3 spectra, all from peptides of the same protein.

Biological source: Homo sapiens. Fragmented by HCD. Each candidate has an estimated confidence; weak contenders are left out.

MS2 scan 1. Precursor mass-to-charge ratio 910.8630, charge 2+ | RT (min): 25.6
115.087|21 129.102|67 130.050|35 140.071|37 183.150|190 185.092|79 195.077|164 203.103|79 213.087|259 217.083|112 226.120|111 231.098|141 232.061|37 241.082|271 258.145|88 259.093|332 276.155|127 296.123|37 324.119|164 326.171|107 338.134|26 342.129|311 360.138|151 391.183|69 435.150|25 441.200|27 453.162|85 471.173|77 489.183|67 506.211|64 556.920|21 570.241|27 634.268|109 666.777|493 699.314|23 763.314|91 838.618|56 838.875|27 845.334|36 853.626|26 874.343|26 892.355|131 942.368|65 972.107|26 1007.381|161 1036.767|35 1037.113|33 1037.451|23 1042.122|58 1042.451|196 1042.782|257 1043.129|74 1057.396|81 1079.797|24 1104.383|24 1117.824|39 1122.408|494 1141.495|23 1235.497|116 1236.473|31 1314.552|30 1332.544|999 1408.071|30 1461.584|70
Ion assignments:
y2 +EK	276.155
y3 +D	391.183
y4 +D	506.211
y5 +Q	634.268
y6 +E	763.314
y7 +E	892.355
y8 +D	1007.381
y9 +D	1122.408
y10 +I	1235.497
y11 +P	1332.544
y11^2	666.777
y12 +E	1461.584
b2 +ET	231.098
b3 +E	360.138
b4 +E	489.183
b6 +PI	699.314
y1-18	129.102
y2-18	258.145
y7-18	874.343
b2-18	213.087
b3-18	342.129
b4-18	471.173
a2	203.103
EE-18 internal	241.082
EE internal	259.093
PID internal	326.171
PIDD internal	441.200
PIDDE internal	570.241
Best candidate: ETEEPIDDEEQDDEK, probability 99%

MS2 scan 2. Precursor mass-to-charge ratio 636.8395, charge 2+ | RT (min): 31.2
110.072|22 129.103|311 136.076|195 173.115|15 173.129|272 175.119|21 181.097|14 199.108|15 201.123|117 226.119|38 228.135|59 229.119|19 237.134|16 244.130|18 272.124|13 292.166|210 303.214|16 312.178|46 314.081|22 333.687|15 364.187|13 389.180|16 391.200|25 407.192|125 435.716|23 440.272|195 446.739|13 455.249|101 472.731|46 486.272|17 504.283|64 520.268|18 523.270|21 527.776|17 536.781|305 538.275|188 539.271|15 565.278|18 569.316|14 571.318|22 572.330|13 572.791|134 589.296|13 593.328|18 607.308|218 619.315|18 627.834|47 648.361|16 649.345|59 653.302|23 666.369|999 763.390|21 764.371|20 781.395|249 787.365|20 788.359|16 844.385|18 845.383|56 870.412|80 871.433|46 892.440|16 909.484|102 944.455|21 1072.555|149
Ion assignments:
y2 +RK	303.214
y3 +H	440.272
y4 +E	569.316
y5 +P	666.369
y5^2	333.687
y6 +D	781.395
y6^2	391.200
y7 +K	909.484
y7^2	455.249
y8 +Y	1072.555
y8^2	536.781
y9^2 +I	593.328
b2 +SI	201.123
b3 +Y	364.187
b5 +KD	607.308
y1-18	129.103
y5-18	648.361
y5-17	649.345
y6-18	763.390
y6-17	764.371
y7-17^2	446.739
y8-18^2	527.776
b5-18	589.296
a2	173.129
precursor-18^2	627.834
KD internal	244.130
YK internal	292.166
YKD internal	407.192
Imm-H	110.072
Imm-Y	136.076
Best candidate: SIYKDPEHRK, probability 99%

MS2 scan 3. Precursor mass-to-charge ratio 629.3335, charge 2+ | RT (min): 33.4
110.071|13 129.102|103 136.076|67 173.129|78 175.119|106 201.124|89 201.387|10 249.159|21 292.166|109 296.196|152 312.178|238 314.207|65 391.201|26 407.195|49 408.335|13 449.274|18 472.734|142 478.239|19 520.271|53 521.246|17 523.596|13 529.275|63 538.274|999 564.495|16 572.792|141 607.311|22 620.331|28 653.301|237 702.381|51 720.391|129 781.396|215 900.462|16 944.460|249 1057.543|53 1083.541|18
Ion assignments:
y1 +R	175.119
y2 +H	312.178
y4 +PE	538.274
y5 +D	653.301
y6 +K	781.396
y6^2	391.201
y7 +Y	944.460
y7^2	472.734
y8 +I	1057.543
y8^2	529.275
y9^2 +S	572.792
b2 +LS	201.124
b3 +I	314.207
b6 +YKD	720.391
b9 +PEH	1083.541
y4-17	521.246
b3-18	296.196
b6-18	702.381
a2	173.129
precursor-18^2	620.331
YK internal	292.166
YKD internal	407.195
Imm-H	110.071
Imm-Y	136.076
Best candidate: LSIYKDPEHR, probability 99%

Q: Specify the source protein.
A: Uronyl 2-sulfotransferase (UST, Q9Y2C2).

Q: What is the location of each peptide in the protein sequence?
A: LSIYKDPEHR (306-315), SIYKDPEHRK (307-316), ETEEPIDDEEQDDEK (384-398).

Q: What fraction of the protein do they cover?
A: 26 of 406 residues (6%).